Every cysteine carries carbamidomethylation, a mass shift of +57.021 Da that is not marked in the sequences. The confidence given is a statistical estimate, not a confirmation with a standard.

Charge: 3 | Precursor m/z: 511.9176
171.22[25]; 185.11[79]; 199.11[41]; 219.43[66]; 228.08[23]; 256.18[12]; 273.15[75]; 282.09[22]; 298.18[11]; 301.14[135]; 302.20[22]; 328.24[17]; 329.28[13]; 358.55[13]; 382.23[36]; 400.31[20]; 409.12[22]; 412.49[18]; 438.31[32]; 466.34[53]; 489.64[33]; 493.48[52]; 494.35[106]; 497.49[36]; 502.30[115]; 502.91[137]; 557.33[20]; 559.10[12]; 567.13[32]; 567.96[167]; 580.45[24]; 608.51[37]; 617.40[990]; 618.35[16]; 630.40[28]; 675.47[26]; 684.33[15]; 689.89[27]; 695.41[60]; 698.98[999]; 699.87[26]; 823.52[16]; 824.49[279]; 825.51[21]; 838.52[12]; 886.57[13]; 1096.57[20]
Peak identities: 185.11 -> y1 | 438.31 -> y3 | 409.12 -> y6(2+) | 502.30 -> y8(2+) | 567.96 -> y9(2+) | 617.40 -> y10(2+) | 698.98 -> y11(2+) | 301.14 -> b2 | 400.31 -> b3 | 630.40 -> b5 | 1096.57 -> b9 | 675.47 -> b11(2+) | 608.51 -> y10-H2O(2+) | 689.89 -> y11-H2O(2+) | 382.23 -> b3-H2O | 273.15 -> a2
Sequence: HYVMVSTYDSR[Label:13C(6)15N(4)]R[Label:13C(6)15N(4)] [99%]
Modifications: a heavy SILAC label on R11 and a heavy SILAC label on R12; Calculated mass: 1532.7309 Da; Precursor mass error: +0.1 ppm; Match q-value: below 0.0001; Protein match: Uncharacterized protein (NWMN_2048, A0A0H3KI18)

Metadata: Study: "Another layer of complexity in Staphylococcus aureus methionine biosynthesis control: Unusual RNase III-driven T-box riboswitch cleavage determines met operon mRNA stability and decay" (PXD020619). Derived from Staphylococcus aureus subsp. aureus str. Newman. Recorded for this sample: strain: Newman; material: cells; medium: chemically defined medium without methionine; treatment: methionine addition after methionine deprivation; dose: 10 mM methionine. The digestion used trypsin. Low-resolution MS/MS; allow 0.5 m/z on fragment masses.